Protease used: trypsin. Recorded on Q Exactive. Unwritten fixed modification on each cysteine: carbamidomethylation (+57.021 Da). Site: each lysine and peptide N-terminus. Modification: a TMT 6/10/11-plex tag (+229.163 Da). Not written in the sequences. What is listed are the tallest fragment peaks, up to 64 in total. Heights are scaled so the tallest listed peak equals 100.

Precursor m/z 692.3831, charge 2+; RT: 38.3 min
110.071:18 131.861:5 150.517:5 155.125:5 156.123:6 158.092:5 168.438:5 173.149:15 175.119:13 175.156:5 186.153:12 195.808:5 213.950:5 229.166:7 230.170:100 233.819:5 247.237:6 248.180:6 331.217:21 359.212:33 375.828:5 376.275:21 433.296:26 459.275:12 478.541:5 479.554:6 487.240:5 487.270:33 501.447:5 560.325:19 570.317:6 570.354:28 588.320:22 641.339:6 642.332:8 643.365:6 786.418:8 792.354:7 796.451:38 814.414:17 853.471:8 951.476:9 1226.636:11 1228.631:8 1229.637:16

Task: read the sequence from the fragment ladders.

The neutral mass calculated from the precursor m/z 692.3831 and charge 2+ is 1382.752 Da.

The y ions, taken from the C-terminus, build up from water plus a proton (19.018):
y1 376.275: +357.257 = K(+229.16)
y2 433.296: +57.021 = G
y3 570.354: +137.058 = H
y5 796.451: +226.097 = a mass that would fit E + P
Subtracting the last y ion from MH+: 587.31 = residues not identified by this step

From a start of one proton (1.007), the b ions read from the N-terminal end:
b1 359.212: +358.205 = E with the terminal +229.16
b2 487.270: +128.058 = Q
b3 588.320: +101.050 = T
b5 814.414: +226.094 = a mass that would fit E + P
b6 951.476: +137.062 = H
Difference between MH+ less water and the last b ion: 414.27 = a mass that would fit G + K(+229.16)

Reading, N- to C-terminus: EQT[226.094 Da]HGK (unresolved stretches are given as masses).

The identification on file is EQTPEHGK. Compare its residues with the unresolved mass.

226.094: PE, 226.095 by calculation
Peptide mass: 1382.756 Da (calculated).

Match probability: 99%
Annotation: 230.17: tag ion, 796.45: y(5), 487.27: b(2), 359.21: b(1), 570.35: y(3), 433.30: y(2), 588.32: b(3), 376.28: y(1), 331.22: a(1), 560.33: a(3), 110.07: Imm-H, 814.41: b(5), 459.28: a(2), 951.48: b(6), 786.42: a(5)